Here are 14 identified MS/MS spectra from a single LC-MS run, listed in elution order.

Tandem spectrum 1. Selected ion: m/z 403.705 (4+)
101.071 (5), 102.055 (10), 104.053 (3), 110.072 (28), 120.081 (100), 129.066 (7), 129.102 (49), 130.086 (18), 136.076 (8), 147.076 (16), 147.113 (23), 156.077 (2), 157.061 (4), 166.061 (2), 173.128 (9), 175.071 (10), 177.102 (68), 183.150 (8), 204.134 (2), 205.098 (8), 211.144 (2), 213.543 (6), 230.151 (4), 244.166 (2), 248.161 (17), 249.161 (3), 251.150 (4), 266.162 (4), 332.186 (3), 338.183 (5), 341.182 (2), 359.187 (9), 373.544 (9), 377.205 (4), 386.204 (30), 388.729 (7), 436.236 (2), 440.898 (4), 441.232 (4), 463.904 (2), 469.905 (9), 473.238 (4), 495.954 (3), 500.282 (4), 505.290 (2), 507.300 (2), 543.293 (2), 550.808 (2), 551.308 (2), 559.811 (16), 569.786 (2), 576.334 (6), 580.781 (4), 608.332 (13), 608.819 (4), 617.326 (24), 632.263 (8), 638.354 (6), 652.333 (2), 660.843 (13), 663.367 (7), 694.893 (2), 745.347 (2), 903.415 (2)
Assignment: GFSSDARDLSAKETK (high)
Modified residues: none; Share of listed intensity explained: 69%; Bond coverage: 10 of 14; Protein: Parvalbumin alpha (Pvalb, P32848); Protein positions: 70-84
Assigned peaks:
* 147.113 = y1
* 248.161 = y2
* 377.205 = y3
* 576.334 = y5
* 663.367 = y6
* 332.186 = y6++
* 388.729 = y7++
* 559.811 = y10++
* 373.544 = y10+++
* 617.326 = y11++
* 660.843 = y12++
* 440.898 = y12+++
* 469.905 = y13+++
* 205.098 = b2
* 129.102 = y1-H2O
* 130.086 = y1-NH3
* 230.151 = y2-H2O
* 550.808 = y10-H2O++
* 608.819 = y11-NH3++
* 652.333 = y12-NH3++
* 177.102 = a2
* 147.076 = int. SS-CO
* 157.061 = int. SS-H2O
* 175.071 = int. SS
* 102.055 = immonium E
* 120.081 = immonium F
* 441.232 = y12+++ isotope
* 551.308 = y10-H2O++ isotope

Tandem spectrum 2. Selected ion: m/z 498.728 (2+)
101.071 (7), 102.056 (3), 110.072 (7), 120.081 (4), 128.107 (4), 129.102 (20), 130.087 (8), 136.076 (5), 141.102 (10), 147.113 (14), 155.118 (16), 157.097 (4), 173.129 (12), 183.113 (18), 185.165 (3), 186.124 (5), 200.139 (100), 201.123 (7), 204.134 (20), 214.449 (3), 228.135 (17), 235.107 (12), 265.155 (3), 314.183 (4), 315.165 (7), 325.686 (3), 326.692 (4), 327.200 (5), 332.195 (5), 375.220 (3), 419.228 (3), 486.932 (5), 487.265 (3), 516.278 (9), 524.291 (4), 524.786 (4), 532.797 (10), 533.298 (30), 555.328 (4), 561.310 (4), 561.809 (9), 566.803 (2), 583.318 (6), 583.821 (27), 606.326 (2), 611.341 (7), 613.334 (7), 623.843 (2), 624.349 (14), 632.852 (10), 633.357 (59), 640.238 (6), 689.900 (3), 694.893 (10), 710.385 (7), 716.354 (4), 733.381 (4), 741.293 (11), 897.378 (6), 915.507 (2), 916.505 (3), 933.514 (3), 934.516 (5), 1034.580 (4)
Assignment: VGVTGSMCDK (fairly high)
Modified residues: none; Share of listed intensity explained: 11%; Bond coverage: 5 of 9; Protein: Multiple epidermal growth factor-like domains protein 9 (Megf9, Q8BH27); Protein positions: 274-283
Assigned peaks:
* 147.113 = y1
* 640.238 = y6
* 741.293 = y7
* 897.378 = y9
* 157.097 = b2
* 130.087 = y1-NH3
* 129.102 = a2
Likely also present: NIVTPRTPPPSQGK, 3+, precursor 497.95. Ions: y2 204.134, b2 228.135, y3 332.195, y4 419.228, y5 516.278, y6 613.334, y7 710.385

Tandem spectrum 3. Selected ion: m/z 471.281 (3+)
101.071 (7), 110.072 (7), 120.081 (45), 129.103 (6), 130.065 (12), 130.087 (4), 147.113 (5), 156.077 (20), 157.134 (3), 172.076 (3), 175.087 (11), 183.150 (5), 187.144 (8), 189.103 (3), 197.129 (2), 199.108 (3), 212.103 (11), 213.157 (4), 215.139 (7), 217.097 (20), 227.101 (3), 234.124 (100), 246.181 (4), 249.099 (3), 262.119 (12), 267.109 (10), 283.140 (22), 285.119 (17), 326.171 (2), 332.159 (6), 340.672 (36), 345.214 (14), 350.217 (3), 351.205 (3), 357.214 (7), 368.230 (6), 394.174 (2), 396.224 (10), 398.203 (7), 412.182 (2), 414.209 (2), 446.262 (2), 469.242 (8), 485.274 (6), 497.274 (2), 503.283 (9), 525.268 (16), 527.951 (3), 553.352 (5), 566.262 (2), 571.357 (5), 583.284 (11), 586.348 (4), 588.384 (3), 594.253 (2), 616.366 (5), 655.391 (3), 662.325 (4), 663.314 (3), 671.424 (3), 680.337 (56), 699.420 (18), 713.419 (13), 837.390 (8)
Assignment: TIRVTQPLGTPTK (high)
Modified residues: none; Share of listed intensity explained: 20%; Bond coverage: 8 of 12
Assigned peaks:
* 147.113 = y1
* 345.214 = y3
* 446.262 = y4
* 503.283 = y5
* 616.366 = y6
* 713.419 = y7
* 357.214 = y7++
* 215.139 = b2
* 571.357 = b5
* 699.420 = b6
* 129.103 = y1-H2O
* 130.087 = y1-NH3
* 485.274 = y5-H2O
* 197.129 = b2-H2O
* 553.352 = b5-H2O
* 187.144 = a2
* 671.424 = a6
* 101.071 = immonium Q

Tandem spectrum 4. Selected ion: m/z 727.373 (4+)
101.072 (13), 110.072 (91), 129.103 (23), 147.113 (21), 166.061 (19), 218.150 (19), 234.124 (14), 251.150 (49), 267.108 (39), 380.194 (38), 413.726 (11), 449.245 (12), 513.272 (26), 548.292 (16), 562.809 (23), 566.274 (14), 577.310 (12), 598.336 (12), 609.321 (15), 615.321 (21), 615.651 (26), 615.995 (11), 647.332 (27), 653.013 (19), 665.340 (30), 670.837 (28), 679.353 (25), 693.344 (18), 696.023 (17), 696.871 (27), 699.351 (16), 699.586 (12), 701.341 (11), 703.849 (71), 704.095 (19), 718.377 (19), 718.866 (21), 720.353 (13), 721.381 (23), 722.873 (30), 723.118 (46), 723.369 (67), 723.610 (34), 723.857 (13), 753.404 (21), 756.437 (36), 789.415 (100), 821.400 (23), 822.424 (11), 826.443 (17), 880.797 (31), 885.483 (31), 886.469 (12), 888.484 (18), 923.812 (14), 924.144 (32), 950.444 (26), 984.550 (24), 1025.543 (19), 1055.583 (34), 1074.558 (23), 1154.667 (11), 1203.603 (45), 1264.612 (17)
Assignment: HELATSRQELQVLHSNLETSAQSEAK (high)
Modified residues: none; Share of listed intensity explained: 45%; Bond coverage: 14 of 25; Protein: Huntingtin-interacting protein 1 (Hip1, Q8VD75); Protein positions: 532-557
Assigned peaks:
* 147.113 = y1
* 218.150 = y2
* 720.353 = y7
* 821.400 = y8
* 950.444 = y9
* 1264.612 = y12
* 701.341 = y13++
* 880.797 = y24+++
* 923.812 = y25+++
* 267.108 = b2
* 380.194 = b3
* 647.332 = b11++
* 696.871 = b12++
* 753.404 = b13++
* 548.292 = b14+++
* 577.310 = b15+++
* 615.321 = b16+++
* 653.013 = b17+++
* 696.023 = b18+++
* 129.103 = y1-H2O
* 722.873 = parent-H2O++++
* 723.118 = parent-NH3++++
* 101.072 = immonium Q
* 110.072 = immonium H
* 615.651 = b16+++ isotope
* 723.369 = parent-NH3++++ isotope
* 924.144 = y25+++ isotope
Likely also present: IHEWVPPSTPYK, 2+, precursor 727.38. Ions: b2 251.150, b4 566.274, b5 665.340, y7 789.415, y8 888.484, y9 1074.558, y10 1203.603

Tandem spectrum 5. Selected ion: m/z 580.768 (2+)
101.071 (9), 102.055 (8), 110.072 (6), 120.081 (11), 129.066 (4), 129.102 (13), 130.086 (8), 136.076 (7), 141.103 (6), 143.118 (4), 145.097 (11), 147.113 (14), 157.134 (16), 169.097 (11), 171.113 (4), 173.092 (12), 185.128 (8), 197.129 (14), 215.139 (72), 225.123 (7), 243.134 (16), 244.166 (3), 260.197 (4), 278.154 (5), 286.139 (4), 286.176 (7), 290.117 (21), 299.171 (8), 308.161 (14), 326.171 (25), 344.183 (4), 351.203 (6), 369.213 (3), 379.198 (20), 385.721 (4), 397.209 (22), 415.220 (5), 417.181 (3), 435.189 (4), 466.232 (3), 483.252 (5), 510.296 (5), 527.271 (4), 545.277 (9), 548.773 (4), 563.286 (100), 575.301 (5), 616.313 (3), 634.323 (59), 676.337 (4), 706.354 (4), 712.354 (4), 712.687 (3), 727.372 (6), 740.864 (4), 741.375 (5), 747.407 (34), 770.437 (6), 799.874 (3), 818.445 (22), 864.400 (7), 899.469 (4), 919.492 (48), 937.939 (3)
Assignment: GLQVEGSEAPAC (fairly high)
Modified residues: none; Share of listed intensity explained: 7%; Bond coverage: 3 of 11; Protein: Thimet oligopeptidase (Thop1, Q8C1A5); Protein positions: 676-687
Assigned peaks:
* 290.117 = y3
* 171.113 = b2
* 299.171 = b3
* 143.118 = a2
* 101.071 = immonium Q
* 102.055 = immonium E

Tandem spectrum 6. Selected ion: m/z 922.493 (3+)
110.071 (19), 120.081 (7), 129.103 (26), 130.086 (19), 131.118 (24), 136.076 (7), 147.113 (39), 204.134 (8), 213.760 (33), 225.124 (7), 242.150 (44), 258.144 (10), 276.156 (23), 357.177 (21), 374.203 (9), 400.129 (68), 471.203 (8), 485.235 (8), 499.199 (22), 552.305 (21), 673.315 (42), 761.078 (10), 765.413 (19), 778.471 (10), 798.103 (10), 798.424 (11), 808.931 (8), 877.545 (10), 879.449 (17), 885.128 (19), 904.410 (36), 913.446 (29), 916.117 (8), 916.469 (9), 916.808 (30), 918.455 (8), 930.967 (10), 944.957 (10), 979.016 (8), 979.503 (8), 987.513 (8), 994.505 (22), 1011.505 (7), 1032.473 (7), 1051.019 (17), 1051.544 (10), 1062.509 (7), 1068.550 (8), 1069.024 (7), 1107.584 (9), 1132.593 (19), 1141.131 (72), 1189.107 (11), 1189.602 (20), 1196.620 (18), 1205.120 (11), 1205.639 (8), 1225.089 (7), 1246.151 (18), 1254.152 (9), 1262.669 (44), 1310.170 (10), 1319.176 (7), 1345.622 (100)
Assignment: LQDQPNIQRTEVNTNHVLIYIEK (fairly high)
Modified residues: none; Share of listed intensity explained: 47%; Bond coverage: 10 of 22; Protein: Pregnancy zone protein (Pzp, Q61838); Protein positions: 1418-1440
Assigned peaks:
* 147.113 = y1
* 276.156 = y2
* 552.305 = y4
* 778.471 = y6
* 877.545 = y7
* 979.016 = y16++
* 1141.131 = y19++
* 1262.669 = y21++
* 242.150 = b2
* 357.177 = b3
* 485.235 = b4
* 944.957 = b16++
* 994.505 = b17++
* 1107.584 = b19++
* 1189.107 = b20++
* 1310.170 = b22++
* 129.103 = y1-H2O
* 130.086 = y1-NH3
* 258.144 = y2-H2O
* 1132.593 = y19-NH3++
* 1196.620 = y20-NH3++
* 1254.152 = y21-NH3++
* 225.124 = b2-NH3
* 916.469 = parent-H2O+++
* 916.808 = parent-NH3+++
* 110.071 = immonium H
* 136.076 = immonium Y
* 1189.602 = b20++ isotope

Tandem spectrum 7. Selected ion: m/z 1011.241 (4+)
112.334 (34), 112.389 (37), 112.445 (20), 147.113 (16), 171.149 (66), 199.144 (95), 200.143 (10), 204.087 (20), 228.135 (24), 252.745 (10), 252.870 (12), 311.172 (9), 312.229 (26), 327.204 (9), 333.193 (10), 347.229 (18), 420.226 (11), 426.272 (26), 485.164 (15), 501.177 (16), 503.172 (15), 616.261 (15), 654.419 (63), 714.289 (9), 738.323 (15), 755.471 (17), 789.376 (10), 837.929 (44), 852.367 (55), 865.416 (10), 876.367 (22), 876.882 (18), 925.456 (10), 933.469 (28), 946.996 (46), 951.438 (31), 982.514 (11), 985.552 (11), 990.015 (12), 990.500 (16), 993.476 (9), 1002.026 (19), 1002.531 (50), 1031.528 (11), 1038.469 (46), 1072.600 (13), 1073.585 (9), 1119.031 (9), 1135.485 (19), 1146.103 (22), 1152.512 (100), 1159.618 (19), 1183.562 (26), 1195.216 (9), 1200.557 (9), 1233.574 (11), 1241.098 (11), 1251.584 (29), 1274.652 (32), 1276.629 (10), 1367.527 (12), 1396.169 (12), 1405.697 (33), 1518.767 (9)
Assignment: VVLNPVNAGQPLHASSHQLVDNPGCNEVNSVNCNTSWK (fairly high)
Modified residues: none; Share of listed intensity explained: 45%; Bond coverage: 14 of 37; Protein: Inositol 1,4,5-trisphosphate-gated calcium channel ITPR1 (Itpr1, P11881); Protein positions: 182-219
Assigned peaks:
* 147.113 = y1
* 333.193 = y2
* 420.226 = y3
* 738.323 = y6
* 852.367 = y7
* 951.438 = y8
* 1038.469 = y9
* 1152.512 = y10
* 1251.584 = y11
* 199.144 = b2
* 312.229 = b3
* 426.272 = b4
* 1146.103 = b22++
* 1274.652 = b25++
* 1135.485 = y10-NH3
* 1233.574 = y11-H2O
* 171.149 = a2
* 228.135 = int. LN
* 311.172 = int. NPV
* 327.204 = int. VLN
* 501.177 = int. PGCNE

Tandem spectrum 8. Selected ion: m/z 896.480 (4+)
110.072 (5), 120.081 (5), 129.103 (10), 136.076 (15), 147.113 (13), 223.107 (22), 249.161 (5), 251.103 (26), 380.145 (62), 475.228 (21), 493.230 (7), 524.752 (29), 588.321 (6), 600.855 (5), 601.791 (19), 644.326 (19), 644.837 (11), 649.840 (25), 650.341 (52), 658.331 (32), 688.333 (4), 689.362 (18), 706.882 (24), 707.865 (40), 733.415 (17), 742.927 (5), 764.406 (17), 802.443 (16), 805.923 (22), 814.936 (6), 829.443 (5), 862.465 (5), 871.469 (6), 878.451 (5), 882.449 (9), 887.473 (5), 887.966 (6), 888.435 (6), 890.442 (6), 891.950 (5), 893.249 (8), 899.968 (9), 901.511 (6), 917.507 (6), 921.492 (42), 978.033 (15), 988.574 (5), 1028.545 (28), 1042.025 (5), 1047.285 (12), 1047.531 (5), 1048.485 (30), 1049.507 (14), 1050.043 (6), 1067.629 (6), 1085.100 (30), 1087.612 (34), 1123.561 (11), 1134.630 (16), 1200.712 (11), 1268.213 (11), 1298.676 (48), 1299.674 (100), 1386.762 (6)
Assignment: VSHRSHNTEPGLVLTLGQGDVGQLGLGESVLERK (fairly high)
Modified residues: none; Share of listed intensity explained: 37%; Bond coverage: 12 of 33; Protein: Regulator of chromosome condensation (Rcc1, Q8VE37); Protein positions: 25-58
Assigned peaks:
* 147.113 = y1
* 917.507 = y8
* 1087.612 = y10
* 600.855 = y11++
* 742.927 = y14++
* 921.492 = y18++
* 978.033 = y19++
* 1085.100 = y21++
* 1134.630 = y22++
* 1268.213 = y25++
* 1048.485 = b9
* 524.752 = b9++
* 601.791 = b11++
* 658.331 = b12++
* 707.865 = b13++
* 764.406 = b14++
* 814.936 = b15++
* 871.469 = b16++
* 1050.043 = b20++
* 129.103 = y1-H2O
* 805.923 = b15-H2O++
* 862.465 = b16-H2O++
* 110.072 = immonium H

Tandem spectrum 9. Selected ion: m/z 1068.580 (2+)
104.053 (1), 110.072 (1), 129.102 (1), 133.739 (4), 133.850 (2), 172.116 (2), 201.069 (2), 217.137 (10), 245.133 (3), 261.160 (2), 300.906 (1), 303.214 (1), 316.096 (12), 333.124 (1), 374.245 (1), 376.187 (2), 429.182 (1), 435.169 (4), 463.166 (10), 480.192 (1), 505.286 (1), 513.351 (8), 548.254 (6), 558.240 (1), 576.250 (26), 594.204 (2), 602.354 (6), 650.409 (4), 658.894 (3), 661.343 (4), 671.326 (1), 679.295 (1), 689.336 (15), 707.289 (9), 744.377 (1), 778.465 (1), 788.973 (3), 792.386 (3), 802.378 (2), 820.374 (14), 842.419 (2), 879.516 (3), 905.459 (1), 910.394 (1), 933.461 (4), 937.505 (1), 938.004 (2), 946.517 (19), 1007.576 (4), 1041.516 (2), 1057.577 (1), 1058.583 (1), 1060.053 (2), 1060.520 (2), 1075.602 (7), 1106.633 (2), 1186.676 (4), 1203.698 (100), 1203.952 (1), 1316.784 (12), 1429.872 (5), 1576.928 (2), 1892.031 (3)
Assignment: MIPCDFLIPVQTQHPIRK (high)
Modified residues: none; Share of listed intensity explained: 84%; Bond coverage: 12 of 17
Assigned peaks:
* 303.214 = y2
* 513.351 = y4
* 650.409 = y5
* 778.465 = y6
* 879.516 = y7
* 1007.576 = y8
* 1106.633 = y9
* 1203.698 = y10
* 602.354 = y10++
* 1316.784 = y11
* 658.894 = y11++
* 1429.872 = y12
* 1576.928 = y13
* 788.973 = y13++
* 1892.031 = y16
* 946.517 = y16++
* 245.133 = b2
* 707.289 = b6
* 820.374 = b7
* 933.461 = b8
* 129.102 = y1-H2O
* 1186.676 = y10-NH3
* 937.505 = y16-H2O++
* 938.004 = y16-NH3++
* 217.137 = a2
* 679.295 = a6
* 905.459 = a8
* 1060.053 = parent-NH3++
* 201.069 = int. PC
* 261.160 = int. FL
* 316.096 = int. PCD
* 374.245 = int. FLI
* 376.187 = int. DFL
* 429.182 = int. IPCD
* 463.166 = int. PCDF
* 576.250 = int. PCDFL
* 689.336 = int. PCDFLI
* 104.053 = immonium M
* 110.072 = immonium H

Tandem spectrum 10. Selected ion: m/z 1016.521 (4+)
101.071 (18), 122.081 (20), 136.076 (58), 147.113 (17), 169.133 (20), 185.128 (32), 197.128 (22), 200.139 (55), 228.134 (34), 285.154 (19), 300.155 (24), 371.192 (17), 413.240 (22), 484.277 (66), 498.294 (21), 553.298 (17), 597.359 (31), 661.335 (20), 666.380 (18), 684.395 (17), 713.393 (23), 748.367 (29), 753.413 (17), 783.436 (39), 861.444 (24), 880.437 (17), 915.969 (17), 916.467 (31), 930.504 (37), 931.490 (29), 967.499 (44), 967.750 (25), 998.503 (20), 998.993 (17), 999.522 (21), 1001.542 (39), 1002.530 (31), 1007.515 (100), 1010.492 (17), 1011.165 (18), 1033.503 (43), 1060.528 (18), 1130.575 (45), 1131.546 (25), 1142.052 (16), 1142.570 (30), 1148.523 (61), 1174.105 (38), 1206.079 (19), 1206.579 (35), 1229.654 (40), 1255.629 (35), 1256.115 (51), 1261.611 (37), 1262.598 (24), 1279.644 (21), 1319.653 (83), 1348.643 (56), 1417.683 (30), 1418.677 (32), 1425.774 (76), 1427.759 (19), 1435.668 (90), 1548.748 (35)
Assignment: NLGAYIIDSDHLGHRAYAPGGPAYQPVVEAFGTDILHK (fairly high)
Modified residues: none; Share of listed intensity explained: 30%; Bond coverage: 10 of 37; Protein: Bifunctional coenzyme A synthase (Coasy, Q9DBL7); Protein positions: 379-416
Assigned peaks:
* 147.113 = y1
* 783.436 = y7
* 930.504 = y8
* 1001.542 = y9
* 1130.575 = y10
* 1229.654 = y11
* 1425.774 = y13
* 713.393 = y13++
* 228.134 = b2
* 285.154 = b3
* 1255.629 = b24++
* 1319.653 = b25++
* 200.139 = a2
* 300.155 = int. VEA
* 101.071 = immonium Q
* 136.076 = immonium Y

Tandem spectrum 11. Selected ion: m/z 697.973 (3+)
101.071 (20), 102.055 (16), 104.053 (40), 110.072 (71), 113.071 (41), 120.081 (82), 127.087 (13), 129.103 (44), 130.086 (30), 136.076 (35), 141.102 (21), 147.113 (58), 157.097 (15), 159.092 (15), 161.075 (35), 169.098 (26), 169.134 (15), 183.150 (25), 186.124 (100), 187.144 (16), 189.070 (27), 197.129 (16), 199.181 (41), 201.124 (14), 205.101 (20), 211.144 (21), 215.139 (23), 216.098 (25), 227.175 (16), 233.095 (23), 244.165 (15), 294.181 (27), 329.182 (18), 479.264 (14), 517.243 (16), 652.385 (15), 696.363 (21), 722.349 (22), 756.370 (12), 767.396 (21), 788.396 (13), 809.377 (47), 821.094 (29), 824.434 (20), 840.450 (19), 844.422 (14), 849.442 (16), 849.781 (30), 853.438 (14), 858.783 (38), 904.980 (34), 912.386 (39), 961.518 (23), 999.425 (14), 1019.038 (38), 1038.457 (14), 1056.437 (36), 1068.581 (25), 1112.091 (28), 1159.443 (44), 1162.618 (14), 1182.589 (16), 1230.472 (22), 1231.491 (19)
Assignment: GMSQLITMACGSCSNENAFK (high)
Modified residues: none; Share of listed intensity explained: 38%; Bond coverage: 12 of 19; Protein: 4-aminobutyrate aminotransferase, mitochondrial (Abat, P61922); Protein positions: 154-173
Assigned peaks:
* 147.113 = y1
* 294.181 = y2
* 479.264 = y4
* 722.349 = y6
* 809.377 = y7
* 912.386 = y8
* 999.425 = y9
* 1056.437 = y10
* 1159.443 = y11
* 1230.472 = y12
* 189.070 = b2
* 517.243 = b5
* 129.103 = y1-H2O
* 130.086 = y1-NH3
* 844.422 = b8-H2O
* 161.075 = a2
* 329.182 = int. SQL
* 101.071 = immonium Q
* 102.055 = immonium E
* 104.053 = immonium M
* 120.081 = immonium F

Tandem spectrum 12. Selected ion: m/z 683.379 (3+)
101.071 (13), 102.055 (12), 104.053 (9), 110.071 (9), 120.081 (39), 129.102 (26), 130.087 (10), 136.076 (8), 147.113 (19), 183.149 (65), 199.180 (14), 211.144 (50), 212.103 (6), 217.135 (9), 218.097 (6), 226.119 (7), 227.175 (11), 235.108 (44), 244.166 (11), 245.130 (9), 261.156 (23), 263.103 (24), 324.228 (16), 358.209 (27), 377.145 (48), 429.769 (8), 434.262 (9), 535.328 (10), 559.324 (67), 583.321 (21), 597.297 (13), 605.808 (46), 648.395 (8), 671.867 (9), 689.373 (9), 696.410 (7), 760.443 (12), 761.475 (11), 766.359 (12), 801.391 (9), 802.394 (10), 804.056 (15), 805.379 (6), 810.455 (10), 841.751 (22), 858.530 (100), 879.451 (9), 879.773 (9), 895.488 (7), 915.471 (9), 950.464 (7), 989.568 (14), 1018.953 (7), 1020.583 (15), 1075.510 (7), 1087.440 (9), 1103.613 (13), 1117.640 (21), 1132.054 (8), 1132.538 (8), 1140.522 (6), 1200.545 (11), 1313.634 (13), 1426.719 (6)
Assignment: LSQFAAALEPPLNLPQPNK (high)
Modified residues: none; Share of listed intensity explained: 30%; Bond coverage: 8 of 18; Protein: Sodium channel protein type 1 subunit alpha (Scn1a, A2APX8); Protein positions: 1828-1846
Assigned peaks:
* 147.113 = y1
* 261.156 = y2
* 358.209 = y3
* 583.321 = y5
* 696.410 = y6
* 810.455 = y7
* 1020.583 = y9
* 1117.640 = y10
* 559.324 = y10++
* 129.102 = y1-H2O
* 130.087 = y1-NH3
* 671.867 = y12-NH3++
* 535.328 = int. PPLNL
* 101.071 = immonium Q
* 102.055 = immonium E
* 120.081 = immonium F
Likely also present: DFNMPLTISSLK, 2+, precursor 683.36. Ions: b2 263.103, b3 377.145, y4 434.262, y6 648.395, y7 761.475, y8 858.530, y9 989.568, y10 1103.613

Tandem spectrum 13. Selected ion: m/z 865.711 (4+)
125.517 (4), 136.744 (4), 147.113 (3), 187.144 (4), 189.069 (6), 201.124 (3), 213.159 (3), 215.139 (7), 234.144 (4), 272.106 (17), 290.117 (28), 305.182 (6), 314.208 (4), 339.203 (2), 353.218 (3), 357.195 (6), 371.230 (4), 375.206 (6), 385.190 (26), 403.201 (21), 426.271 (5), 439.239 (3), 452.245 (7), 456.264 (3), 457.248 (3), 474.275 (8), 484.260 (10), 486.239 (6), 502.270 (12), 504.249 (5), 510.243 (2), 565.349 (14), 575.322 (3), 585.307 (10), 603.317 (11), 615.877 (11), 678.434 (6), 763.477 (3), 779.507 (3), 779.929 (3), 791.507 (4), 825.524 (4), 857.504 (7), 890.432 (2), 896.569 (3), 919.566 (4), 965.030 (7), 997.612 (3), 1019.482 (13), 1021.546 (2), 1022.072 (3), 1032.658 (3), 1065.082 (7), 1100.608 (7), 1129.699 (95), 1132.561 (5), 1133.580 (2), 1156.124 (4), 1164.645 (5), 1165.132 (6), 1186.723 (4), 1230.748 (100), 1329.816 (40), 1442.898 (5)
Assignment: (pyro)-QSVHLVENEIQASIEQIFSHLERLEILSSK (fairly high)
Modified residues: cyclisation to pyroglutamate on the N-terminus; Share of listed intensity explained: 10%; Bond coverage: 9 of 29; Protein: Golgi SNAP receptor complex member 2 (Gosr2, O35166); Protein positions: 28-57
Assigned peaks:
* 147.113 = y1
* 234.144 = y2
* 779.929 = y13++
* 965.030 = y16++
* 1065.082 = y18++
* 1100.608 = y19++
* 1164.645 = y20++
* 890.432 = b8
* 1019.482 = b9
* 510.243 = b9++
* 1132.561 = b10
* 1156.124 = y20-NH3++
Likely also present: GMTLVTPLQLLLFASK, 2+, precursor 866.51. Ions: b2 189.069, b3 290.117, y3 305.182, b4 403.201, b5 502.270, b6 603.317, y7 791.507, y8 919.566, y10 1129.699, y11 1230.748, y12 1329.816, y13 1442.898

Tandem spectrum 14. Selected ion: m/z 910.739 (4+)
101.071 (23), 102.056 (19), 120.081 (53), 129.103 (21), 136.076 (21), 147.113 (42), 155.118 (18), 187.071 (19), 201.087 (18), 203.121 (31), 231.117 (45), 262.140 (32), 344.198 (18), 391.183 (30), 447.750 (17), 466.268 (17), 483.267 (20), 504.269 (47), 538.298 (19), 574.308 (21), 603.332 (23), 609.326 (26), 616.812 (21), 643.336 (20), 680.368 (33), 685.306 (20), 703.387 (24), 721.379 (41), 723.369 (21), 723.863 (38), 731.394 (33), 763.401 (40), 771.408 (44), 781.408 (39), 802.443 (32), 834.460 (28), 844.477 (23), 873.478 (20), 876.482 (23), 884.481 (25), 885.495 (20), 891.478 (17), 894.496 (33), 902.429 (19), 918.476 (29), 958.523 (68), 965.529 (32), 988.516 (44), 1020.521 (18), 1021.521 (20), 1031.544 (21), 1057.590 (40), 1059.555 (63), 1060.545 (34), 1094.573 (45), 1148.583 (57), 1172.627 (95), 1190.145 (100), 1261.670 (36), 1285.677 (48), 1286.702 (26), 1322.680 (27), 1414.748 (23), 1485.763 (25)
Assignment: VMFPVFLGEQIPPETLAATLAELDVNLQVLEDK (high)
Modified residues: none; Share of listed intensity explained: 54%; Bond coverage: 20 of 32; Protein: Glutathione S-transferase theta-1 (Gstt1, Q64471); Protein positions: 118-150
Assigned peaks:
* 147.113 = y1
* 262.140 = y2
* 391.183 = y3
* 504.269 = y4
* 603.332 = y5
* 731.394 = y6
* 844.477 = y7
* 958.523 = y8
* 1057.590 = y9
* 1172.627 = y10
* 1414.748 = y12
* 1485.763 = y13
* 1190.145 = y22++
* 231.117 = b2
* 574.308 = b5
* 721.379 = b6
* 834.460 = b7
* 891.478 = b8
* 1020.521 = b9
* 1148.583 = b10
* 1261.670 = b11
* 129.103 = y1-H2O
* 873.478 = b8-H2O
* 203.121 = a2
* 187.071 = int. GE
* 201.087 = int. AE
* 344.198 = int. FPV
* 609.326 = int. PPETLA
* 101.071 = immonium Q
* 102.056 = immonium E
* 120.081 = immonium F
* 1021.521 = b9 isotope

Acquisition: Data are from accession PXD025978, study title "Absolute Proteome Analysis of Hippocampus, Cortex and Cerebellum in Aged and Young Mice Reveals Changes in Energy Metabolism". Material from Mus musculus was analysed. The sample: strain: C57BL/10J; extract: SDS lysate, MED FASP LysC and trypsin digest. Proteins were cut into peptides with trypsin. MS instrument: Q Exactive HF | fragmentation: HCD.